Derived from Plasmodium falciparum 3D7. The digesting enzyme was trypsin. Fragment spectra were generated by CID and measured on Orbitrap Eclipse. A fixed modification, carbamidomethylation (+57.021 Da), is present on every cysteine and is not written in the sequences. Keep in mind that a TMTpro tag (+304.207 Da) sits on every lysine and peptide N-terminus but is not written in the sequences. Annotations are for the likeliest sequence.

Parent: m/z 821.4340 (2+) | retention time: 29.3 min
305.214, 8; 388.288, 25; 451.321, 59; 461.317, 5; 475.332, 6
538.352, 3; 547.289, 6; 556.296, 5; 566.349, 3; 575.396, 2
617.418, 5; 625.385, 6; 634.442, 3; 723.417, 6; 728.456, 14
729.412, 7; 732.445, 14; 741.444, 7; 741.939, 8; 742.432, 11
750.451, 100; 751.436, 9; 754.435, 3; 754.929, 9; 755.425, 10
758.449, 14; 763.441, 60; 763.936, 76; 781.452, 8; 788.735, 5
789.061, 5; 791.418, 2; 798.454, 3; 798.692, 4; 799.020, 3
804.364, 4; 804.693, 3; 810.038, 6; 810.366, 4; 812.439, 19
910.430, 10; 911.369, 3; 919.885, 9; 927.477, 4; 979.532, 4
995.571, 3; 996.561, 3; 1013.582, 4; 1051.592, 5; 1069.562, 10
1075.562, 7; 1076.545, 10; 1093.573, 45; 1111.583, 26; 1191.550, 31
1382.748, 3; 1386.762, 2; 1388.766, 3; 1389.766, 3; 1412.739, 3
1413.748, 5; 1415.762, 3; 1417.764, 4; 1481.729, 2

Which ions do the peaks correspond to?
451.321 (y1), 566.349 (y2), 729.412 (y3), 910.430 (y4), 461.317 (b1), 617.418 (b2), 732.445 (b3), 1191.550 (b6), 927.477 (y5-H3PO4), 1093.573 (b6-H3PO4), 547.289 (b6-H3PO4++), 305.214 (whole tag)

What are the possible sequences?
* RRDT(+79.97)YDK [99%]

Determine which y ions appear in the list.
y1, y2, y3 and y4.